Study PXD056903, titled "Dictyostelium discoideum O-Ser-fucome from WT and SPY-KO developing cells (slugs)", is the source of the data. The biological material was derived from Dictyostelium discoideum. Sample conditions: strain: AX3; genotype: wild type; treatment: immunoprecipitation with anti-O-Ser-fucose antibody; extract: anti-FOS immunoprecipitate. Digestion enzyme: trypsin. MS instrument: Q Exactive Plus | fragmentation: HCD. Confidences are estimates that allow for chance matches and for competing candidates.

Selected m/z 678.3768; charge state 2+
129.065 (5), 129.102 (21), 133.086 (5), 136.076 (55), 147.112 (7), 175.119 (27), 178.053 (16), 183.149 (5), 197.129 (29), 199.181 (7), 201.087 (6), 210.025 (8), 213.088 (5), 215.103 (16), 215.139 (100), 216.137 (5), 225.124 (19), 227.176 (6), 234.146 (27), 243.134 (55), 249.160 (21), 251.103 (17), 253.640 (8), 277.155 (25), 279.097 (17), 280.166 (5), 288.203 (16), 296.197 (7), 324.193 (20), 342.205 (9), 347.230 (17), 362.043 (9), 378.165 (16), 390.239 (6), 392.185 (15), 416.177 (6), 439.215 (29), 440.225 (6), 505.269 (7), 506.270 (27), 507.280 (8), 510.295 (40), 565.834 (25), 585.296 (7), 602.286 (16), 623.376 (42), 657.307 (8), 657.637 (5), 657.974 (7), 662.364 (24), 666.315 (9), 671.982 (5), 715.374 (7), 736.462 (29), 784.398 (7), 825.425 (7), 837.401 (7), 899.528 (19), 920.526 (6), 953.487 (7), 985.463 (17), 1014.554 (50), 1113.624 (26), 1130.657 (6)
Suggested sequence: ELVDYIIYLSK
Reliability: confident
Mods: none
Elemental formula: C65H102N12O19
Theoretical neutral mass: 1354.7384 Da
Precursor error: +0.5 ppm
Matched intensity: 68%
Bonds covered: 9 of 10
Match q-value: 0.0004
Source protein: Fucosyltransferase (fut10, Q54L56)
Position in protein: 300-310
Taxon: Dictyostelium discoideum
Precursor neutral mass: 1354.739 Da
Assignments:
* 129.102 = y1-18
* 136.076 = imm Y
* 147.112 = y1
* 199.181 = internal II-28
* 215.103 = internal VD
* 215.139 = a2
* 216.137 = y2-18
* 225.124 = b2-18
* 227.176 = internal II
* 234.146 = y2
* 243.134 = b2
* 249.160 = internal YI-28
* 251.103 = internal DY-28
* 277.155 = internal YI
* 279.097 = internal DY
* 324.193 = b3-18
* 342.205 = b3
* 347.230 = y3
* 378.165 = internal VDY
* 390.239 = internal YII
* 392.185 = internal DYI
* 439.215 = b4-18
* 505.269 = internal DYII
* 510.295 = y4
* 602.286 = b5-18
* 623.376 = y5
* 715.374 = b6-18
* 736.462 = y6
* 899.528 = y7
* 1014.554 = y8
* 1113.624 = y9